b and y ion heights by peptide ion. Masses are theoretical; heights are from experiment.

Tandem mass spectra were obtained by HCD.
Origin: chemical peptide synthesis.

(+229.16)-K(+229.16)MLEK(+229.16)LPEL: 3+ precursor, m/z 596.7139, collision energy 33
261.1445 3 y2
294.2177 37 b1^2
358.1973 100 y3
359.7379 40 b2^2
416.2800 50 b3^2
471.2813 13 y4
480.8013 63 b4^2
587.4281 7 b1
659.4302 63 b5^2
715.9722 100 b6^2
828.5392 17 y5
829.0199 7 b8^2
957.5818 17 y6
960.5953 3 b4
1070.6659 10 y7
1201.7064 10 y8

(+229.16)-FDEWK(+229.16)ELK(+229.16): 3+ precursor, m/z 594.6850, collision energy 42
376.2757 95 y1
377.2386 24 b1
488.3338 20 y4^2
489.3598 58 y2
492.2656 100 b2
581.3734 28 y5^2
582.8263 16 b5^2
618.4024 44 y3
621.3082 48 b3
645.8947 38 y6^2
647.3476 26 b6^2
703.4082 16 y7^2
703.8896 16 b7^2
807.3875 16 b4
975.6603 4 y4

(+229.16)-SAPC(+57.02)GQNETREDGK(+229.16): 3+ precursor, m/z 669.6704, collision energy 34
317.2022 22 b1
376.2757 6 y1
388.2393 48 b2
433.2972 70 y2
467.7614 83 y6^2
532.2827 3 y7^2
548.3242 19 y3
589.3041 4 y8^2
645.3228 17 b4
665.8222 14 b10^2
677.3668 20 y4
681.8442 11 y10^2
702.3442 8 b5
730.3435 7 b11^2
787.8569 100 b12^2
810.3859 73 y12^2
830.4028 10 b6
845.9044 20 y13^2
944.4457 5 b7
1073.4883 15 b8

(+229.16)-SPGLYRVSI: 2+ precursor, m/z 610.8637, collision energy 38
132.1019 7 y1
219.1339 27 y2
317.2022 100 b1
318.2024 10 y3
452.2661 65 b6^2
452.7662 29 y8^2
471.2765 15 b3
474.3035 4 y4
501.8003 9 b7^2
545.3163 24 b8^2
584.3605 61 b4
637.3668 4 y5
747.4238 11 b5
750.4509 2 y6
807.4723 5 y7
904.5251 46 y8

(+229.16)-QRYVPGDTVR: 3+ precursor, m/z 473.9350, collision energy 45
175.1190 100 y1
257.6686 22 b2^2
274.1874 11 y2
339.2003 4 b3^2
358.2288 13 b1
375.2350 19 y3
388.7345 4 b4^2
465.7716 4 b6^2
490.2620 5 y4
523.2850 24 b7^2
547.2834 10 y5
644.3362 20 y6
743.4046 3 y7
906.4680 3 y8
1045.5629 3 b7

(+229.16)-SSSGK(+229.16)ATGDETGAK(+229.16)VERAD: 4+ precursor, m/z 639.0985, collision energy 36
588.3327 100 y9^2
625.3431 100 b9^2
652.8540 100 y10^2
655.7001 25 b14^3
688.7228 25 b15^3
689.8644 25 b10^2
731.7371 50 b16^3

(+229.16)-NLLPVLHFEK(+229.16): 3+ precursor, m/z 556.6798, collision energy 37
344.2131 11 b1
376.2757 30 y1
395.2265 58 y4^2
451.7685 6 y5^2
457.2972 44 b2
505.3183 56 y2
508.8264 11 b7^2
549.8291 6 y7^2
570.3813 100 b3
582.3605 2 b8^2
606.3711 1 y8^2
646.8818 2 b9^2
652.3867 89 y3
667.4340 8 b4
766.5024 47 b5
789.4457 25 y4
879.5865 31 b6
902.5297 6 y5
1001.5981 1 y6
1098.6509 4 y7

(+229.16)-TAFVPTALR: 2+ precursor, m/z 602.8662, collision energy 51
175.1190 79 y1
288.2030 7 y2
331.2179 47 b1
359.2401 7 y3
402.2550 100 b2
460.2878 2 y4
549.3234 96 b3
557.3406 11 y5
648.3918 28 b4
656.4090 2 y6
803.4774 1 y7
874.5145 1 y8

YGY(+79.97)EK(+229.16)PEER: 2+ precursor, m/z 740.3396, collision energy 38
175.1190 90 y1
221.0921 10 b2
304.1616 100 y2
444.2610 58 y5^2
464.1217 17 b3
508.7823 5 y6^2
530.2569 55 y4
593.1643 7 b4
630.2972 10 y7^2
653.2837 4 b8^2
658.8079 24 y8^2
950.4222 40 b5
1176.5176 14 b7
1305.5602 28 b8

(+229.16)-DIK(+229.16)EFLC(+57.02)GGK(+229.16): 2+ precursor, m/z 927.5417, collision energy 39
345.1971 62 b1
376.2757 32 y1
433.2972 19 y2
458.2812 23 b2
490.3187 42 y3
546.3287 9 b5^2
602.8707 5 b6^2
650.3493 50 y4
682.8860 3 b7^2
698.9048 15 y8^2
711.3968 2 b8^2
755.4468 100 y9^2
763.4333 28 y5
815.5391 35 b3
910.5018 34 y6
944.5817 40 b4
1039.5444 19 y7
1091.6501 26 b5
1204.7341 14 b6
1364.7648 5 b7
1396.8022 7 y8
1421.7863 3 b8
1478.8077 2 b9
1509.8864 5 y9

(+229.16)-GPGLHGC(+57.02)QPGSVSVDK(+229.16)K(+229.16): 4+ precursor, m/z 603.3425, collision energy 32
287.1917 8 b1
346.2081 41 b5^2
367.2704 44 y2^2
374.7188 37 b6^2
376.2757 12 y1
384.2444 1 b2
424.7839 6 y3^2
441.2659 25 b3
454.7341 27 b7^2
458.9501 3 y9^3
474.3181 5 y4^2
517.8342 26 y5^2
518.7634 18 b8^2
554.3500 100 b4
567.3683 11 y6^2
595.8005 2 b10^2
610.8843 13 y7^2
619.6733 3 y13^3
639.3951 29 y8^2
687.9215 94 y9^2
691.4089 18 b5
733.5336 10 y2
748.4304 7 b6
751.9507 2 y10^2
831.9661 2 y11^2
848.5605 6 y3
860.4768 7 y12^2
908.4610 4 b7
947.6290 3 y4
1034.6610 8 y5
1036.5195 4 b8
1133.7294 2 y6
1277.7830 2 y8
1374.8357 3 y9